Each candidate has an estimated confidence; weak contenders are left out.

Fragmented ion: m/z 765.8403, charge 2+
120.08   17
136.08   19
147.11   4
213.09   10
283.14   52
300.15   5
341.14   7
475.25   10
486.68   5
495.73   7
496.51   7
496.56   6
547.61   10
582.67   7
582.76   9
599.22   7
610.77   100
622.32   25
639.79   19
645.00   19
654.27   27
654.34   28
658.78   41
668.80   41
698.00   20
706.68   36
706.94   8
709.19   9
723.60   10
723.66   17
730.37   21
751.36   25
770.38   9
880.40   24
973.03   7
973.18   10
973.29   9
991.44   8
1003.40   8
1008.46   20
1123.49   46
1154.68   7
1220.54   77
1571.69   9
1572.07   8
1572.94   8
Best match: FYPDQEEFQEAK - firm, 99%
PTMs: none
Precursor error: -0.9 ppm
Cleavages seen: 8 of 11
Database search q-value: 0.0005
Source protein: DNA-dependent ATPase (SS50377_15114, V6LWA5)
Location: 690-701
Protein's organism: Spironucleus salmonicida
Neutral mass: 1529.666 Da
Fragment annotation: immonium F 120.08, immonium Y 136.08, y1 147.11, int. PD 213.09, a2 283.14, int. PDQ 341.14, y4 475.25, y8-H2O 2+ 495.73, int. PDQEE 599.22, y10 2+ 610.77, y5 622.32, y6 751.36, y7 880.40, y8-NH3 991.44, y8 1008.46, y9 1123.49, y10 1220.54

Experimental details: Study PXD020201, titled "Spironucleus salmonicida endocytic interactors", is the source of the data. The analysed material came from Spironucleus salmonicida. Native anti-HA co-immunoprecipitation from wild-type and HA-CHC transgenic S. salmonicida trophozoites without cross-linking; SDS-PAGE, Instant blue staining, in-gel trypsin digestion; label-free LC-MS/MS on Orbitrap Fusion Lumos; Scaffold spectral-count filtering. Sample details: extract: native anti-HA co-immunoprecipitation eluate. Digestion of the proteins employed trypsin. MS/MS acquired on Orbitrap Fusion Lumos.